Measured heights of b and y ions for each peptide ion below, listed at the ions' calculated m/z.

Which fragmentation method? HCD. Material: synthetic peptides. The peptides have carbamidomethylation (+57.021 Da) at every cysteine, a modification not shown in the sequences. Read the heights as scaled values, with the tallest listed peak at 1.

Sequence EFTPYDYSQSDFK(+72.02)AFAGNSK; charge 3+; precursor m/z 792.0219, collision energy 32
```
    147.113 : 1.00 <y1>
    234.145 : 0.20 <y2>
    277.118 : 0.21 <b2>
    312.161 : 0.28 <y6++>
    348.188 : 0.46 <y3>
    378.166 : 0.04 <b3>
    405.209 : 0.61 <y4>
    447.738 : 0.08 <y8++>
    476.246 : 0.60 <y5>
    623.315 : 0.87 <y6>
    638.282 : 0.26 <b5>
    694.352 : 0.87 <y7>
    811.378 : 0.12 <y14++>
    868.892 : 0.02 <y15++>
    894.468 : 0.22 <y8>
    916.372 : 0.21 <b7>
    985.428 : 0.06 <b16++>
    998.950 : 0.16 <y17++>
    1156.563 : 0.08 <y10>
    1243.595 : 0.12 <y11>
    1458.686 : 0.10 <y13>
    1736.776 : 0.12 <y15>
```

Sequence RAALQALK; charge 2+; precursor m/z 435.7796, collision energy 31
```
    147.113 : 0.77 <y1>
    206.637 : 0.02 <b4++>
    228.146 : 0.04 <b2>
    260.197 : 0.22 <y2>
    270.666 : 0.41 <b5++>
    299.183 : 0.06 <b3>
    306.185 : 0.17 <b6++>
    331.234 : 0.10 <y3>
    412.267 : 0.16 <b4>
    459.293 : 0.03 <y4>
    540.325 : 0.41 <b5>
    572.377 : 0.01 <y5>
    611.362 : 1.00 <b6>
    643.414 : 0.01 <y6>
    714.451 : 0.02 <y7>
    724.446 : 0.46 <b7>
```

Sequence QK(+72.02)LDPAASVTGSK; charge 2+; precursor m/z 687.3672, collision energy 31
```
    147.113 : 0.35 <y1>
    234.145 : 0.21 <y2>
    291.166 : 0.16 <y3>
    329.182 : 0.52 <b2>
    392.214 : 0.28 <y4>
    409.224 : 0.26 <y9++>
    442.230 : 0.29 <b8++>
    466.738 : 0.03 <y10++>
    491.282 : 0.01 <y5>
    557.293 : 0.04 <b4>
    570.798 : 0.02 <b11++>
    578.314 : 0.19 <y6>
    614.314 : 0.09 <b12++>
    623.338 : 0.06 <y12++>
    649.352 : 0.28 <y7>
    654.346 : 0.02 <b5>
    720.389 : 0.12 <y8>
    817.441 : 1.00 <y9>
    932.468 : 0.35 <y10>
    1045.552 : 0.44 <y11>
    1227.622 : 0.02 <b12>
    1245.668 : 0.02 <y12>
```

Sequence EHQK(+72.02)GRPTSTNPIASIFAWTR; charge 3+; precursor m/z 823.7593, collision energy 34
```
    175.119 : 0.18 <y1>
    267.109 : 0.35 <b2>
    276.167 : 0.04 <y2>
    395.167 : 0.11 <b3>
    462.246 : 0.05 <y3>
    533.283 : 0.13 <y4>
    547.273 : 0.01 <b9++>
    581.324 : 0.04 <y10++>
    595.283 : 0.04 <b4>
    597.797 : 0.04 <b10++>
    654.818 : 0.37 <b11++>
    680.352 : 0.29 <y5>
    703.345 : 0.13 <b12++>
    759.887 : 0.06 <b13++>
    793.436 : 0.11 <y6>
    795.405 : 0.04 <b14++>
    808.406 : 0.05 <b6>
    880.468 : 0.44 <y7>
    937.997 : 0.19 <y17++>
    951.505 : 1.00 <y8>
    1038.055 : 0.22 <y18++>
    1064.589 : 0.16 <y9>
    1102.085 : 0.42 <y19++>
    1161.641 : 0.39 <y10>
    1194.586 : 0.03 <b10>
    1275.684 : 0.06 <y11>
    1308.629 : 0.19 <b11>
    1376.732 : 0.02 <y12>
    1463.764 : 0.02 <y13>
    1661.865 : 0.02 <y15>
```

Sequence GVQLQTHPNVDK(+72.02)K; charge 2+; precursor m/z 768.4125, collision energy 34
```
    147.113 : 0.20 <y1>
    157.097 : 0.19 <b2>
    285.156 : 0.68 <b3>
    347.229 : 0.83 <y2>
    398.240 : 0.17 <b4>
    462.256 : 0.14 <y3>
    561.324 : 0.05 <y4>
    569.796 : 0.05 <y9++>
    675.367 : 0.08 <y5>
    690.367 : 0.05 <y11++>
    764.405 : 0.22 <b7>
    772.420 : 1.00 <y6>
    909.479 : 0.19 <y7>
    1010.527 : 0.29 <y8>
    1074.569 : 0.04 <b10>
    1138.585 : 0.16 <y9>
    1189.596 : 0.31 <b11>
    1251.669 : 0.18 <y10>
    1389.712 : 0.06 <b12>
```

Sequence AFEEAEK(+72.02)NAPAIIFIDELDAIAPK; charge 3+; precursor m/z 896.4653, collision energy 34
```
    147.113 : 0.87 <y1>
    219.113 : 0.29 <b2>
    244.166 : 1.00 <y2>
    315.203 : 0.83 <y3>
    428.287 : 0.14 <y4>
    477.198 : 0.19 <b4>
    499.324 : 0.14 <y5>
    614.351 : 0.17 <y6>
    672.328 : 0.16 <b12++>
    727.435 : 0.24 <y7>
    971.504 : 0.40 <y9>
    1062.474 : 0.39 <b9>
    1084.589 : 0.18 <y10>
    1230.564 : 0.21 <b11>
    1231.657 : 0.16 <y11>
```